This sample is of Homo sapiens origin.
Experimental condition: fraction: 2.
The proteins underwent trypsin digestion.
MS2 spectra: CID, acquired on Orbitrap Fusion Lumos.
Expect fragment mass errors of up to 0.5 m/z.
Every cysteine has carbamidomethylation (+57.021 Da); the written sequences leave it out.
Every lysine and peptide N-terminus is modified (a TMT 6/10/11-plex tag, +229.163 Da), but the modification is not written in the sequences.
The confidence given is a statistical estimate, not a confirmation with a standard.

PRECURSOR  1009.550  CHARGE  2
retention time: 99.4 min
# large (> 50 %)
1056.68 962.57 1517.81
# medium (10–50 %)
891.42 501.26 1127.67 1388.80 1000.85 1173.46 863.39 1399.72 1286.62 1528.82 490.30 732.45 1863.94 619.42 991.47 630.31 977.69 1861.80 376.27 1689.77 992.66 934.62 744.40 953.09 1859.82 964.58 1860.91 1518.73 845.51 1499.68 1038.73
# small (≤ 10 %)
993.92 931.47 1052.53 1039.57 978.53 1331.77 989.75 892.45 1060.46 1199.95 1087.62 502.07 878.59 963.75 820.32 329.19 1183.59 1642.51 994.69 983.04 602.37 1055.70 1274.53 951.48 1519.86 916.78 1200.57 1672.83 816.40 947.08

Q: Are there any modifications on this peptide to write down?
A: None to report.

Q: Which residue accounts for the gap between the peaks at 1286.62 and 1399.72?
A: With a residue mass of 113.08, leucine or isoleucine (L/I) matches the gap of 113.10.

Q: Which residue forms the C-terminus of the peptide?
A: Lysine, i.e. K.

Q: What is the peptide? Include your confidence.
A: VGDEGGFAPNILENK [high, 99%]

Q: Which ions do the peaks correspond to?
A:
ion	m/z
b1	329.19
y1	376.27
y2	490.30
b3	501.26
b3 13C	502.07
y3	619.42
b4	630.31
y4	732.45
b6	744.40
y5	845.51
a7	863.39
b7	891.42
b7 13C	892.45
b8	962.57
b8 13C	963.75
p-H2O^2	1000.85
y7	1056.68
y8	1127.67
b10	1173.46
b11	1286.62
y10	1331.77
y11	1388.80
b12	1399.72
y12	1517.81
y12 13C	1518.73
b13	1528.82
y14-NH3	1672.83
y14	1689.77

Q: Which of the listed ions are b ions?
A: b1, b3, b4, b6, b7, b8, b10, b11, b12 and b13.